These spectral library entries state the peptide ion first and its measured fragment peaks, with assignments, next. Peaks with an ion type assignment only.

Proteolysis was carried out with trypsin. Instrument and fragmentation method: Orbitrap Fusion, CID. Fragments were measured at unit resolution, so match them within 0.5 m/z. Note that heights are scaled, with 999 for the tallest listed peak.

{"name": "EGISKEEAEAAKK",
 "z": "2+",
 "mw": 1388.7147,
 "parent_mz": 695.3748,
 "mz": [275.2,369.2,546.2,644.2,686.0,746.4,747.2,1003.4,1097.6,1115.5],
 "intensity": [34,31,136,22,999,27,13,23,92,66],
 "ion": ["y2","b4-H2O","y5","b6","p-H2O 2+","y7","y7 iso1","y9","b11-H2O","b11"]}
Match confidence: almost certain

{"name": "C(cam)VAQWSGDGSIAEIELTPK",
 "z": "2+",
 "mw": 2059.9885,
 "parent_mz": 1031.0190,
 "mz": [645.3,771.4,789.3,829.5,900.6,901.6,904.5,1100.7,1101.7,1329.9,1330.8,1416.8,1456.7,1602.8,1699.8,1802.0],
 "intensity": [999,646,193,274,549,399,274,441,189,816,380,612,288,256,233,167],
 "ion": ["b5","b7-H2O","b7","y7","y8","y8 iso1","b8","y10","y10 iso1","y13","y13 iso1","y14","b14-H2O","y15","b16-NH3","y17"]}
Match confidence: almost certain

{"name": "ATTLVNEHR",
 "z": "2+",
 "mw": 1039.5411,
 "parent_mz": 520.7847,
 "mz": [175.1,256.1,274.2,312.3,369.3,370.2,384.5,387.2,425.9,434.7,441.3,442.2,468.2,485.3,512.0,555.2,556.3,654.3,655.3,767.4,768.4,866.5,867.4,868.6,869.5],
 "intensity": [46,183,29,179,153,29,109,103,463,471,125,43,77,189,999,642,112,618,193,188,83,67,19,183,72],
 "ion": ["y1","b3-H2O","b3","y2","b4-H2O","b4-H2O iso1","y6 2+","b4","y7-H2O 2+","y7 2+","y3","y3 iso1","b5-H2O","y8 2+","p-H2O 2+","y4","y4 iso1","y5","y5 iso1","y6","y6 iso1","b8","b8 iso1","y7","y7 iso1"]}
Match confidence: almost certain

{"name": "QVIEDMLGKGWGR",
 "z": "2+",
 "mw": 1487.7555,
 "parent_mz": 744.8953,
 "mz": [418.3,453.3,475.3,476.1,510.5,567.4,568.3,569.4,603.4,631.5,660.4,661.4,681.0,699.3,736.2,773.4,904.5,905.5,1019.6,1020.6,1148.6,1149.6,1261.6,1262.7],
 "intensity": [20,32,105,20,43,25,64,17,39,92,140,26,26,28,999,41,57,22,43,23,45,26,43,29],
 "ion": ["y3","b4-NH3","y4","y4 iso1","y9 2+","b5-H2O","b5-NH3","b5-NH3 iso1","y5","y11 2+","y6","y6 iso1","y12 2+","b6-NH3","p-H2O 2+","y7","y8","y8 iso1","y9","y9 iso1","y10","y10 iso1","y11","y11 iso1"]}
Match confidence: almost certain